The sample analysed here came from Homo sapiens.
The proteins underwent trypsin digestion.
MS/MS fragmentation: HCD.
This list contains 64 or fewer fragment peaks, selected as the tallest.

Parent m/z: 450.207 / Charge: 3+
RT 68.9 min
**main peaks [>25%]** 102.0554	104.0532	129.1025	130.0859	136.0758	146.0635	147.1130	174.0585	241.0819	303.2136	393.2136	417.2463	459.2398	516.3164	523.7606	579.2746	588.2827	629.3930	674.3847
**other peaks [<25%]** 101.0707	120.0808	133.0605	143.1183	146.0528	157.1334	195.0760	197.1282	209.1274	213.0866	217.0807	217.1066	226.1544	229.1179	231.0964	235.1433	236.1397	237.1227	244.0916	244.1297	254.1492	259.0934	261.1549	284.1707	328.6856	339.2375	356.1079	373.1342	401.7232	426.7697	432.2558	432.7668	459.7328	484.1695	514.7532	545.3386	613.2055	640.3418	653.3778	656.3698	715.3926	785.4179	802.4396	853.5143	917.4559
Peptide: (+42.01)-MEEDQELERK (confidence 0.99)
Modifications: acetylation on the N-terminus
Matched intensity: 63%
Bond coverage: 9 of 9
Protein: DNA-directed RNA polymerases I and III subunit RPAC2 (POLR1D, P0DPB6)
Location: 1-10
Protein's organism: Homo sapiens
Neutral mass: 1347.599 Da
Stretches of unproven order: none
Assigned peaks: 147.1130 = y1, 303.2136 = y2, 432.2558 = y3, 545.3386 = y4, 674.3847 = y5, 802.4396 = y6, 401.7232 = y6++, 917.4559 = y7, 459.2398 = y7++, 523.7606 = y8++, 588.2827 = y9++, 174.0585 = b1, 129.1025 = y1-H2O, 130.0859 = y1-NH3, 656.3698 = y5-H2O, 328.6856 = y5-H2O++, 785.4179 = y6-NH3, 393.2136 = y6-NH3++, 514.7532 = y8-H2O++, 579.2746 = y9-H2O++, 146.0635 = a1, 231.0964 = internal EE-CO, 241.0819 = internal EE-H2O, 244.0916 = internal DQ, 259.0934 = internal EE, 373.1342 = internal EDQ, 101.0707 = Q immonium, 102.0554 = E immonium, 104.0532 = M immonium